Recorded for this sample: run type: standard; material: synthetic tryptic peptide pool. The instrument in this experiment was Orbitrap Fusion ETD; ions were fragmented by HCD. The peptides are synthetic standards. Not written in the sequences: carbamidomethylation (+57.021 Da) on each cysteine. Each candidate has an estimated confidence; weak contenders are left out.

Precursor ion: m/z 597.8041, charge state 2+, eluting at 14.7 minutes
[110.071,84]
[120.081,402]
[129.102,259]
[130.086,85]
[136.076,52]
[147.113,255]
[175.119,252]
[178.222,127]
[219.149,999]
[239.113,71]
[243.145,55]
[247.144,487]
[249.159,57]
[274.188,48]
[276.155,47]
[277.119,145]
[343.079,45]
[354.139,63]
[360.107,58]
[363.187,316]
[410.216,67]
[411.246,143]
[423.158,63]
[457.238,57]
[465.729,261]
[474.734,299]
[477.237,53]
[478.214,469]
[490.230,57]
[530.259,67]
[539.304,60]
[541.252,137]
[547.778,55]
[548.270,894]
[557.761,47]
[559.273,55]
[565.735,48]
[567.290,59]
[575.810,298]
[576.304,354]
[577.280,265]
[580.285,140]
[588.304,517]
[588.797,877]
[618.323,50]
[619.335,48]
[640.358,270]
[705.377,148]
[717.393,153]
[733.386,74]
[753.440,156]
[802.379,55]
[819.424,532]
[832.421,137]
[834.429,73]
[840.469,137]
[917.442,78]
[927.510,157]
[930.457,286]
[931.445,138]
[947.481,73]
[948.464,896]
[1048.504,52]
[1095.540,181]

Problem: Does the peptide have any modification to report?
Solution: Yes, list deamidation on N7.

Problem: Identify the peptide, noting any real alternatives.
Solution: VFENKVN[+0.9840]SEK, probability 0.99

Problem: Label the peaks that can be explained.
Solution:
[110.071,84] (unknown)
[120.081,402] (immonium F)
[129.102,259] (y1-H2O)
[130.086,85] (y1-NH3)
[136.076,52] (unknown)
[147.113,255] (y1)
[175.119,252] (unknown)
[178.222,127] (unknown)
[219.149,999] (a2)
[239.113,71] (unknown)
[243.145,55] (int. NK)
[247.144,487] (b2)
[249.159,57] (unknown)
[274.188,48] (unknown)
[276.155,47] (y2)
[277.119,145] (int. FE)
[343.079,45] (unknown)
[354.139,63] (unknown)
[360.107,58] (unknown)
[363.187,316] (y3)
[410.216,67] (y7++)
[411.246,143] (unknown)
[423.158,63] (unknown)
[457.238,57] (int. NKVN[+0.9840])
[465.729,261] (y8-H2O++)
[474.734,299] (y8++)
[477.237,53] (unknown)
[478.214,469] (y4)
[490.230,57] (b4)
[530.259,67] (unknown)
[539.304,60] (unknown)
[541.252,137] (unknown)
[547.778,55] (unknown)
[548.270,894] (y9++)
[557.761,47] (unknown)
[559.273,55] (y5-H2O)
[565.735,48] (unknown)
[567.290,59] (unknown)
[575.810,298] (unknown)
[576.304,354] (unknown)
[577.280,265] (y5)
[580.285,140] (unknown)
[588.304,517] (unknown)
[588.797,877] (precursor-H2O++)
[618.323,50] (b5)
[619.335,48] (unknown)
[640.358,270] (unknown)
[705.377,148] (y6)
[717.393,153] (b6)
[733.386,74] (unknown)
[753.440,156] (unknown)
[802.379,55] (unknown)
[819.424,532] (y7)
[832.421,137] (b7)
[834.429,73] (unknown)
[840.469,137] (unknown)
[917.442,78] (unknown)
[927.510,157] (unknown)
[930.457,286] (y8-H2O)
[931.445,138] (y8-NH3)
[947.481,73] (unknown)
[948.464,896] (y8)
[1048.504,52] (b9)
[1095.540,181] (y9)

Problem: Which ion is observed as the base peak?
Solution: m/z 219.149 is due to a2, that is, the first 2 residues (VF), charge 1+, minus CO.

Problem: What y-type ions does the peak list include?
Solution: y1, y2, y3, y4, y5, y6, y7, y8 and y9.

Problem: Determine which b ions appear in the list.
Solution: b2, b4, b5, b6, b7 and b9.